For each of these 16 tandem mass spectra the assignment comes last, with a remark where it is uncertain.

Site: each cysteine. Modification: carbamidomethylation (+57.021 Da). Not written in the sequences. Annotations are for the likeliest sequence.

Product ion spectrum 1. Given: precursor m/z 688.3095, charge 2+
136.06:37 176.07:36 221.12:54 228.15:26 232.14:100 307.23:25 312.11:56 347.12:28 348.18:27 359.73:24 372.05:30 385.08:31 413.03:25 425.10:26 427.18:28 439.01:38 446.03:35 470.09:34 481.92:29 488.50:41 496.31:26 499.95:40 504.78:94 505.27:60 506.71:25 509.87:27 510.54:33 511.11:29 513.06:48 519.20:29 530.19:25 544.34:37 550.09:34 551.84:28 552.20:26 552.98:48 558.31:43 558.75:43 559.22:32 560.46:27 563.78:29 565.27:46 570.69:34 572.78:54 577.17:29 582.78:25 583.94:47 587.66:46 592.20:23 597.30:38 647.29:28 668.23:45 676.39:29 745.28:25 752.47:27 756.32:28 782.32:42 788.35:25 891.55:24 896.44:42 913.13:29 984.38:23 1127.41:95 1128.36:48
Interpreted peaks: none
Match: unknown

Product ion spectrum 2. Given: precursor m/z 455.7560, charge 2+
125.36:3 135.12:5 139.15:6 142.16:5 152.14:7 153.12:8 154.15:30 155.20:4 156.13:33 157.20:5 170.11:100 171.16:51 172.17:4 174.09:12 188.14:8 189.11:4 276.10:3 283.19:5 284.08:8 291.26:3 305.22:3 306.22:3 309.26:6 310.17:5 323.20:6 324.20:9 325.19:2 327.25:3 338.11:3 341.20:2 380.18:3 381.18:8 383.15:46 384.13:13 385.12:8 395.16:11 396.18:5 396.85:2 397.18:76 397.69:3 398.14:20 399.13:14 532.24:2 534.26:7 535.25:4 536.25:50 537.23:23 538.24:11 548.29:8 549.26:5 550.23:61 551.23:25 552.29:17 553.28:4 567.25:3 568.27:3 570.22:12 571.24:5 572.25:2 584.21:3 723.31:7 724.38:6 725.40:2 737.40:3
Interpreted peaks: none
Match: none found

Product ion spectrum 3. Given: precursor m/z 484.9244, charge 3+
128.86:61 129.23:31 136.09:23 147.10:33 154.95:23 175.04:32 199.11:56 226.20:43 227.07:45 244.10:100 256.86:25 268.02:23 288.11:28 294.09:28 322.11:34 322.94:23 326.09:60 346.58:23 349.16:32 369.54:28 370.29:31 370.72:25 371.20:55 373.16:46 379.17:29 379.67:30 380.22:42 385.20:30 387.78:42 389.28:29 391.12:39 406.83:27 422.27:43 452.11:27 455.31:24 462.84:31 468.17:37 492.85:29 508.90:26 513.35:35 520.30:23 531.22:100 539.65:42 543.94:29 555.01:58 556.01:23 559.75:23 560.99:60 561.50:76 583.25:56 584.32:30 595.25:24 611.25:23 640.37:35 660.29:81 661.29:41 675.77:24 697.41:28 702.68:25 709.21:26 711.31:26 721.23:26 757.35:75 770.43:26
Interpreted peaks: none
Match: unknown

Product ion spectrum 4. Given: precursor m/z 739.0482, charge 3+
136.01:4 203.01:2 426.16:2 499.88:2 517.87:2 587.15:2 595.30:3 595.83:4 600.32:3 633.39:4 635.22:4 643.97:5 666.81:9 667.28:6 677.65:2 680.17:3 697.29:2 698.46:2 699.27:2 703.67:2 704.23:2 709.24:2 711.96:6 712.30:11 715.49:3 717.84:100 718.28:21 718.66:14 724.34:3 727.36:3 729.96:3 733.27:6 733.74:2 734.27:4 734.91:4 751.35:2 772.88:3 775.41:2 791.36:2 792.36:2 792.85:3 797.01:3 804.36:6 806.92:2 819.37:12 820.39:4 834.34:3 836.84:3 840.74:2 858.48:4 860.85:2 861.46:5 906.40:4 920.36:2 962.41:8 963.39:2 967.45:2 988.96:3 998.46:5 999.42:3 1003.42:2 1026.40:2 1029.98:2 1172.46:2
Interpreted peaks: none
Match: not identified

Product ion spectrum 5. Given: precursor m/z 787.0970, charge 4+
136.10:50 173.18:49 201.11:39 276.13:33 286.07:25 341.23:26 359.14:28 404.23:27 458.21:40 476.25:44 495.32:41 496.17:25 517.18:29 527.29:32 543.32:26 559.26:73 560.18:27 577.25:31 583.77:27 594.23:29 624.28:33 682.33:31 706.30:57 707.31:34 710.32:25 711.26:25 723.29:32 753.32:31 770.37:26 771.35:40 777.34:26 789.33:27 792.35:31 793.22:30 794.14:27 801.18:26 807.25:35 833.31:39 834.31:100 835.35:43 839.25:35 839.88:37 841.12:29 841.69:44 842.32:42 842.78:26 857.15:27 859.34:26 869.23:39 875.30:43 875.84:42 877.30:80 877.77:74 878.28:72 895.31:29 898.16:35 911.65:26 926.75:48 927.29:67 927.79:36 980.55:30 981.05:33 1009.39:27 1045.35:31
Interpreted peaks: none
Match: no reliable match

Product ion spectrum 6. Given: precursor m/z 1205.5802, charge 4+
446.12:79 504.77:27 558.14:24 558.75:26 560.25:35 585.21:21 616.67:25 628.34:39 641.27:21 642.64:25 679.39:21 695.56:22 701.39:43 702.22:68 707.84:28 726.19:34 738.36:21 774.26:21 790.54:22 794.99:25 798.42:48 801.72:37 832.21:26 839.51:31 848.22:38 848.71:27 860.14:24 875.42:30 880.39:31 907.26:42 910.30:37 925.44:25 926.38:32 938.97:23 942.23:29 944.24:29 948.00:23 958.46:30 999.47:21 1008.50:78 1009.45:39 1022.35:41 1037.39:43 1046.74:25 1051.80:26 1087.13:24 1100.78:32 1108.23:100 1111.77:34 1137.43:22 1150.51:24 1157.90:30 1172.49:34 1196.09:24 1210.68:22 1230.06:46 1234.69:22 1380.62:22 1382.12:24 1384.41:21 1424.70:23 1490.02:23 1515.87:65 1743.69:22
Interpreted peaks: none
Match: none found

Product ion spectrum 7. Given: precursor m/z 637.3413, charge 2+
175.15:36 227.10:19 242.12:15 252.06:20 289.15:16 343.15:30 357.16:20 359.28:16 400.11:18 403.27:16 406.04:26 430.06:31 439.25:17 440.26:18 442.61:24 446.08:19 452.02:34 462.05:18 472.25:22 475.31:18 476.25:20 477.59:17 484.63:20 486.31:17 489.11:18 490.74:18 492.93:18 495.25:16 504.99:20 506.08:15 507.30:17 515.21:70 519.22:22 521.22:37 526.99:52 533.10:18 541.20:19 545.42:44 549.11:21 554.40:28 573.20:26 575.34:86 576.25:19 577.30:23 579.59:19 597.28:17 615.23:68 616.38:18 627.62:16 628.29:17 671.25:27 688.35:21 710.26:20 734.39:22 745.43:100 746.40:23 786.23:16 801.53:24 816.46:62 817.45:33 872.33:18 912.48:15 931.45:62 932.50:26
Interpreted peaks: none
Match: none found

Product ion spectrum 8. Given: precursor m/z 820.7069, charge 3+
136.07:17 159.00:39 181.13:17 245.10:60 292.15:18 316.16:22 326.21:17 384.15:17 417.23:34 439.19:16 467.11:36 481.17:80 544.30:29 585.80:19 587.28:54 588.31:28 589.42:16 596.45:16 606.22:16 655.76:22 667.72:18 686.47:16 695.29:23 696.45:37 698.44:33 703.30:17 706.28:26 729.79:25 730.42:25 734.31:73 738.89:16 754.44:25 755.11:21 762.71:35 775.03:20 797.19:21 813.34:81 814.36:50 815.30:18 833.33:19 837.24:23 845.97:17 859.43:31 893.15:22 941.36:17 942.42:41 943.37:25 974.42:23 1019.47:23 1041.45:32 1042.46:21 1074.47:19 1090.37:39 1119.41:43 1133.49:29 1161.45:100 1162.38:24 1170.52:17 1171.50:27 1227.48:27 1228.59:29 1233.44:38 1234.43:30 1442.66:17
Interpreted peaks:
| m/z | ion |
|---|---|
| 587.28 | y5 |
| 813.34 | y7 +PE |
| 942.42 | y8 +E |
| 1041.45 | y9 +V |
| 1227.48 | y10 +W |
| 703.30 | b6 |
| 1119.41 | b9 +WDD |
| 1233.44 | b10 +N |
| 245.10 | y2-NH3 |
| 159.00 | Imm-W |
| 588.31 | y5 isotope |
| 814.36 | y7 isotope |
| 943.37 | y8 isotope |
| 1042.46 | y9 isotope |
| 1234.43 | b10 isotope |
Match: RSTQETWDDNWVEPEPVESR
Match confidence: probable, 90%

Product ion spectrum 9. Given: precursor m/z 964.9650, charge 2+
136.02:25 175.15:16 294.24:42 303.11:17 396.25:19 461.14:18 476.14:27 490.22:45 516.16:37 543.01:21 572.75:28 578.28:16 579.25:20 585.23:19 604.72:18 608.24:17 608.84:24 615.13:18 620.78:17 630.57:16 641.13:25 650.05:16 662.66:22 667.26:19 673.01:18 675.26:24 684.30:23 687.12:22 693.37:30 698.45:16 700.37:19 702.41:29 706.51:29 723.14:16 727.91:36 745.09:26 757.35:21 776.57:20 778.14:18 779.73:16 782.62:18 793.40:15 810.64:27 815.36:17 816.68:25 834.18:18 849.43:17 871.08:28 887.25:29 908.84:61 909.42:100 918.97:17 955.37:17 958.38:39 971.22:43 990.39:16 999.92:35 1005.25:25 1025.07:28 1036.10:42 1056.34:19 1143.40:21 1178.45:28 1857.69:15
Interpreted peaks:
| m/z | ion |
|---|---|
| 175.15 | y1 +R |
| 849.43 | y9 |
| 303.11 | b4 |
| 834.18 | b19++ |
| 476.14 | y5-NH3 |
| 615.13 | b8-NH3 |
| 955.37 | prec-H2O++ |
Match: TSGGGSQGFSGRSAVVSGSSR selected as M+1
Match confidence: outside chance, 35%

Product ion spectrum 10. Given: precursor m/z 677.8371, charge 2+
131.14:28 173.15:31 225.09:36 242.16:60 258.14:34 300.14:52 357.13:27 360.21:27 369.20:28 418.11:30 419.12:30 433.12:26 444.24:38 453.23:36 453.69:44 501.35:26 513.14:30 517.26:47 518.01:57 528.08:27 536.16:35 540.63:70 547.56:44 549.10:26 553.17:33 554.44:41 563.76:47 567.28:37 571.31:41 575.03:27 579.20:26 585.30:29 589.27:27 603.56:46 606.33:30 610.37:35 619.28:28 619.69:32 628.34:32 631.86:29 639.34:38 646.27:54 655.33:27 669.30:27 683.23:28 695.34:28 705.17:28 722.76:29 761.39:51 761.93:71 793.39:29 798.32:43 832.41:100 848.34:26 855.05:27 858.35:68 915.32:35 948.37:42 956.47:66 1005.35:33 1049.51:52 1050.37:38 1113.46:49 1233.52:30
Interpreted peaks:
| m/z | ion |
|---|---|
| 536.16 | y4 |
| 683.23 | y5 +M[Oxidation] |
| 798.32 | y6 +D |
| 1113.46 | y9 +TTI |
| 242.16 | b2 +IQ |
| 444.24 | b4 +TT |
| 225.09 | b2-NH3 |
| 655.33 | b6-NH3 |
Match: IQTTIDM[Oxidation]NFQK
Match confidence: favoured, 75%

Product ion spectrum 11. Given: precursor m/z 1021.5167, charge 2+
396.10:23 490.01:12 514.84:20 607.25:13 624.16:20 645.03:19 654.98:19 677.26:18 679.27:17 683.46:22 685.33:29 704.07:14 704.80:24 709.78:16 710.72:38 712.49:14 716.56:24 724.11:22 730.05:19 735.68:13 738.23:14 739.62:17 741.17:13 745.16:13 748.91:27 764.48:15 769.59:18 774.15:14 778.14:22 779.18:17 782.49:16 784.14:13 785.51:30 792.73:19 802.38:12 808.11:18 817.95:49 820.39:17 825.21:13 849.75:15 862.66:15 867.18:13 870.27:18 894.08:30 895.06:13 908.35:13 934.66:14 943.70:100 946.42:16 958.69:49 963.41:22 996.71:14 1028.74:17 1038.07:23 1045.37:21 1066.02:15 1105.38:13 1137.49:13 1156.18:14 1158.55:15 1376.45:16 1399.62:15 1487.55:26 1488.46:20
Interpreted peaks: none
Match: no reliable match

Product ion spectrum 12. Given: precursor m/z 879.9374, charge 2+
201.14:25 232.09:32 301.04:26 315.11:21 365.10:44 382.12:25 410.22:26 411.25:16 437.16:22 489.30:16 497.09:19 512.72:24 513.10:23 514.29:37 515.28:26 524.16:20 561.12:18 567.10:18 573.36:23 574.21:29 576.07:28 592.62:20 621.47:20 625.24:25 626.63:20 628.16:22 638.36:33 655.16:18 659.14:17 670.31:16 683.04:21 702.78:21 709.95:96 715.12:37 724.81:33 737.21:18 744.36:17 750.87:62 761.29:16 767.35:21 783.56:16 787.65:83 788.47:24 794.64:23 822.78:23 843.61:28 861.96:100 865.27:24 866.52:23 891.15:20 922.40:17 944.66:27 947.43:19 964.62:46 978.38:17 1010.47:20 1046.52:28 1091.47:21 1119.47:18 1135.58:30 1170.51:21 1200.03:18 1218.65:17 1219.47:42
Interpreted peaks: none
Match: no peptide assigned

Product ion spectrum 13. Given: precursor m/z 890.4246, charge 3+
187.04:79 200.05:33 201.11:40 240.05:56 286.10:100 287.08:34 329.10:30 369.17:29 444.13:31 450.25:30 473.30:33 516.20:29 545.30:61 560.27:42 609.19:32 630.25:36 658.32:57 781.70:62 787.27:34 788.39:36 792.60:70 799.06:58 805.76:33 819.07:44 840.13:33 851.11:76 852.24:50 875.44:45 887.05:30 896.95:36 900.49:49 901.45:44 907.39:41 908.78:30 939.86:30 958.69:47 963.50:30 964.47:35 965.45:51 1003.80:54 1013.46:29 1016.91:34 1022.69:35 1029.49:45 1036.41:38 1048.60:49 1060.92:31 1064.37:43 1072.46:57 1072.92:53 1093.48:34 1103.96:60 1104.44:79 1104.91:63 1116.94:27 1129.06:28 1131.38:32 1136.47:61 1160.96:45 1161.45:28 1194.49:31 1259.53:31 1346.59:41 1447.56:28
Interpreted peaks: none
Match: not identified

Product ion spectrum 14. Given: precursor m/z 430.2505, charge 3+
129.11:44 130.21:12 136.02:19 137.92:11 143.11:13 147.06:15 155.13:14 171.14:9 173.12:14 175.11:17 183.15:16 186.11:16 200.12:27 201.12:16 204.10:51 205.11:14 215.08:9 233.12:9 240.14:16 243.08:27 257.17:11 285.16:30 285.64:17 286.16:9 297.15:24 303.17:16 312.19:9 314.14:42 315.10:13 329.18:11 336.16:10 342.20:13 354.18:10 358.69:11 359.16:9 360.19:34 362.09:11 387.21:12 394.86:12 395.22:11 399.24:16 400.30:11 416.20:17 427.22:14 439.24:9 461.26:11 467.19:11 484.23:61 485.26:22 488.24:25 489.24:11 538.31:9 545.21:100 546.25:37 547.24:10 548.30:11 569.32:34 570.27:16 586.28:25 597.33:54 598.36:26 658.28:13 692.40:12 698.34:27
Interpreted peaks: none
Match: no confident match

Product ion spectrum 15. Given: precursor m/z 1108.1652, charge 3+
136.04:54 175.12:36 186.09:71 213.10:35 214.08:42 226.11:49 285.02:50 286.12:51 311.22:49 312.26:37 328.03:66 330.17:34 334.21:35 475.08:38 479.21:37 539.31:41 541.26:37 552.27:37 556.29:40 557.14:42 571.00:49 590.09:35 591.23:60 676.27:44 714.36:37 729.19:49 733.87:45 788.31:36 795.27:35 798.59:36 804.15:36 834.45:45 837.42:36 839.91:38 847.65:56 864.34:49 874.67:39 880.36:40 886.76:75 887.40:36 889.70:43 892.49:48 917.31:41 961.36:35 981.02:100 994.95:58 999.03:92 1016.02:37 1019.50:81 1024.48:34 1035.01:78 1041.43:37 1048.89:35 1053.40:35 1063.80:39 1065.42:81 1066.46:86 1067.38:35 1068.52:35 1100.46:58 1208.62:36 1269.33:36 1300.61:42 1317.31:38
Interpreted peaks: none
Match: unassigned

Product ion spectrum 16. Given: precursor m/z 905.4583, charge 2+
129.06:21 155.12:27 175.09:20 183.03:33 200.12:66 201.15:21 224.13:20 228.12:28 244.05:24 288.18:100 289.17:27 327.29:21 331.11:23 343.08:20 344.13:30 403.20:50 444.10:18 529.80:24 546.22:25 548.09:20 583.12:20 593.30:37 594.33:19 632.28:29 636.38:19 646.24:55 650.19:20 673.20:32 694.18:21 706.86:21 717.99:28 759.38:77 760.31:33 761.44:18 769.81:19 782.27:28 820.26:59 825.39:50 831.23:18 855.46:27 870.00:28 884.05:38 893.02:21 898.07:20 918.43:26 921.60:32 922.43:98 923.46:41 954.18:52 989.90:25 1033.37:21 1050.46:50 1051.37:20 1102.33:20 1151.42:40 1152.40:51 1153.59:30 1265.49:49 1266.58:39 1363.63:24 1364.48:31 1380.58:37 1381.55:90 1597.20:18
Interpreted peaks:
| m/z | ion |
|---|---|
| 175.09 | y1 +R |
| 288.18 | y2 +L |
| 403.20 | y3 +D |
| 921.60 | b7 |
Match: NYVFHPYQMVKDLR
Match confidence: uncertain, 40%

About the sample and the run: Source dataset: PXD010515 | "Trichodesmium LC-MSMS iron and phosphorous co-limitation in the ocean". Sample origin: Trichodesmium erythraeum IMS101. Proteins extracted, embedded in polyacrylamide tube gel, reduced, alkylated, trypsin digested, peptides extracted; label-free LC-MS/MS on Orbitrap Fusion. Conditions of this sample: strain: IMS101. The protease here was trypsin. Tandem mass spectra were obtained on Orbitrap Fusion. Expect fragment mass errors of up to 0.5 m/z.